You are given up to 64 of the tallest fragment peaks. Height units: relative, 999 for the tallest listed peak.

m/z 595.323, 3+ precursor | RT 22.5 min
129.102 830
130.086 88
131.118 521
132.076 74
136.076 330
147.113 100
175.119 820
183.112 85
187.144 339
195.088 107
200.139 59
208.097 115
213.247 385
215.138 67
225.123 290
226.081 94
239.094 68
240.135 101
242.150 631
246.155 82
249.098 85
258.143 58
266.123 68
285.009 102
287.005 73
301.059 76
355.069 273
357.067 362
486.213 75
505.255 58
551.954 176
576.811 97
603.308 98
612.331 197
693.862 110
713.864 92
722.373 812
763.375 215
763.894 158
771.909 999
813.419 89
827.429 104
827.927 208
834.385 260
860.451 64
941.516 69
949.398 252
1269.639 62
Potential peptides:
1. LQVGYAGHKQEELRR (90%)
Mods: none | Calculated monoisotopic mass: 1782.9489 Da | Matched intensity: 46% | Backbone bonds with an ion: 6 of 14 | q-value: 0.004 | Neutral mass: 1782.947 Da | Residues the ladder does not order: L1-Q2, G7-R14
Identified fragments: 136.08 imm Y | 175.12 y1+ | 195.09 internal-GH | 225.12 b2-NH3+ | 242.15 b2+ | 266.12 internal-AGH | 576.81 y9++ | 612.33 y10++ | 693.86 y11++ | 713.86 y12-NH3++ | 722.37 y12++ | 771.91 y13++ | 813.42 y6-NH3+ | 827.43 y14-NH3++ | 941.52 y7-NH3+

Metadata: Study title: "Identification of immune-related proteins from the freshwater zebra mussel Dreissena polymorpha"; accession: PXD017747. Sample: Dreissena polymorpha. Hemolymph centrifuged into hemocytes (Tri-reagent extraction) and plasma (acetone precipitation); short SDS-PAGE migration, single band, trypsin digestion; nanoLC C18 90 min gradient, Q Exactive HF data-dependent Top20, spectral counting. The enzyme used for digestion was trypsin. Instrument | Q Exactive HF.